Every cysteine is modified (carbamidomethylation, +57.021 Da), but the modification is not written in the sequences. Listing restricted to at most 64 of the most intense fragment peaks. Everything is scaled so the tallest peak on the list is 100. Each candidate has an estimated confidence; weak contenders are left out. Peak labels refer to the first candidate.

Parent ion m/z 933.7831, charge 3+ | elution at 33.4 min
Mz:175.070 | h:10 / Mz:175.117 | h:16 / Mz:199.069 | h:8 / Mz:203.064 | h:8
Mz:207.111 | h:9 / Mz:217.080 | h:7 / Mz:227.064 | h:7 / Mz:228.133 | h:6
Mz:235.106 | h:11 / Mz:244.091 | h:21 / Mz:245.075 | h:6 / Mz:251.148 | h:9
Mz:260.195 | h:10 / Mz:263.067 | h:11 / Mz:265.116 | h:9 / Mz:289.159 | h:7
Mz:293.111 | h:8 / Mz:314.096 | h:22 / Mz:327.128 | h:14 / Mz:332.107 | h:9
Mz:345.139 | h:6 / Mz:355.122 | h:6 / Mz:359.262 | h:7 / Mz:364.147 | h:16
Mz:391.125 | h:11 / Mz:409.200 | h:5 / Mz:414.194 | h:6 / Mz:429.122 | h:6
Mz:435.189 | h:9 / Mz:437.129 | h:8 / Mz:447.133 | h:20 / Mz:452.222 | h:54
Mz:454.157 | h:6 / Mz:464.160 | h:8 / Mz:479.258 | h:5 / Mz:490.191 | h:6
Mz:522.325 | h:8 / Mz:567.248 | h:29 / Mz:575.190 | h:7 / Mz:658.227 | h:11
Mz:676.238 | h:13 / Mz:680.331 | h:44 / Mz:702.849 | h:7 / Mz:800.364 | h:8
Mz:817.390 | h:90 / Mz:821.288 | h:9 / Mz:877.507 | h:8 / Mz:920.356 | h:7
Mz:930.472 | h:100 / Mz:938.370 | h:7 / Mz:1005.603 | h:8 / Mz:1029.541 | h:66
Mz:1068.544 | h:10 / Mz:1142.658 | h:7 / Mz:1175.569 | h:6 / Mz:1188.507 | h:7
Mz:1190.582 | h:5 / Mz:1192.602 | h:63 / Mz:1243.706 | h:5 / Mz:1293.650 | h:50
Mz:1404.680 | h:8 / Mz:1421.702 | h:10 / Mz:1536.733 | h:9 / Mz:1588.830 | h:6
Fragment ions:
b2: 175.070
y2: 260.195
y3: 359.262
b4: 437.129
y4: 522.325
y7: 877.507
y8: 1005.603
y18 2+: 1068.544
y9: 1142.658
y10: 1243.706
y13: 1588.830
Match: SSM[Oxidation]DQVAYEALDTETHKNIQYVLK (0.90)
Theoretical neutral mass: 2798.3433 Da | Matched intensity: 9% | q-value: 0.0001 | Protein match: Lipid/polyisoprenoid-binding YceI-like domain-containing protein (Fjoh_1781, A5FJ05) | Position in protein: 86-109 | Organism: Flavobacterium johnsoniae | Measured neutral mass: 2798.327 Da
Probably co-isolated: DSEDQTYVLHLDYNR, charge 2, m/z 934.42; its peaks: y1 175.117, b2 203.064, y2 289.159, b3 332.107, b4 447.133, y3 452.222, y4 567.248, b5 575.190, b6 676.238, y5 680.331, y6 817.390, y7 930.472, b8 938.370, y8 1029.541, b10 1188.507, y9 1192.602, y10 1293.650, y11 1421.702, y12 1536.733

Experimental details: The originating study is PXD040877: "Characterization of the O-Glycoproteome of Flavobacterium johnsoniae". Sample from Flavobacterium johnsoniae UW101. Experimental condition: strain: UW101; material: soluble fraction; extract: SDS-PAGE gel bands, trypsin digest. The proteins had been digested by trypsin. Data acquired on Orbitrap Fusion Lumos.